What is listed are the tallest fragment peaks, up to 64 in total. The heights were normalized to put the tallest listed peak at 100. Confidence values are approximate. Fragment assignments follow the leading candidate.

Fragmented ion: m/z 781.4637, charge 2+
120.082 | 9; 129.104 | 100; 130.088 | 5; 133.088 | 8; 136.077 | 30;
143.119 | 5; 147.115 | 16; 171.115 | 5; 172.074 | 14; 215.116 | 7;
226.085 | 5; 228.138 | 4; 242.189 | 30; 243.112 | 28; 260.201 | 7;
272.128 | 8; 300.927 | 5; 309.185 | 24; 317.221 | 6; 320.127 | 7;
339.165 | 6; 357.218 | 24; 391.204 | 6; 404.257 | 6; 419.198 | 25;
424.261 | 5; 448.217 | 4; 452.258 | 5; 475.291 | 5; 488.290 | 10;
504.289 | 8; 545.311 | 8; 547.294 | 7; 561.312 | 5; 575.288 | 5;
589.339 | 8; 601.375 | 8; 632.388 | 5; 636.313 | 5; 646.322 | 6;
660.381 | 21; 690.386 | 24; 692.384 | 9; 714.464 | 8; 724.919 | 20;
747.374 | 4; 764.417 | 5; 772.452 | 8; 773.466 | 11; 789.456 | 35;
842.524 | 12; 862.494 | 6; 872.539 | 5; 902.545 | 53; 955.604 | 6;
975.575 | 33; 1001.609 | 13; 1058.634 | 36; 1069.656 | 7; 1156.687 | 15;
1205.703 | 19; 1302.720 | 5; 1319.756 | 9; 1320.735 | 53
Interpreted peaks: 147.115 is y1; 260.201 is y2; 317.221 is y3; 404.257 is y4; 475.291 is y5; 589.339 is y6; 690.386 is y7; 789.456 is y8; 902.545 is y9; 1001.609 is y10; 1058.634 is y11; 1205.703 is y12; 1320.735 is y13; 724.919 is y14++; 242.189 is b2; 357.218 is b3; 504.289 is b4; 561.312 is b5; 660.381 is b6; 773.466 is b7; 872.539 is b8; 1302.720 is b13; 129.104 is y1-H2O; 130.088 is y1-NH3; 632.388 is a6; 772.452 is p-H2O++; 143.119 is internal-GL-CO; 171.115 is internal-GL; 320.127 is internal-DFG; 391.204 is internal-KDF; 419.198 is internal-DFGV; 120.082 is Imm-F
Top hit: LKDFGVIVTNASGLK (almost certain, 99%)
Mods: none; Molecular formula: C71H120N18O21; Bond coverage: 14 of 14; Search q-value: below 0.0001; Protein's organism: Leuconostoc gelidum; Stretches of unproven order: none

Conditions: Sample conditions: material: bacterial cells; medium: meat simulation medium; time: exponential growth phase. Protease: trypsin. The peptide ions were fragmented by HCD; the mass spectrometer was Q Exactive HF-X.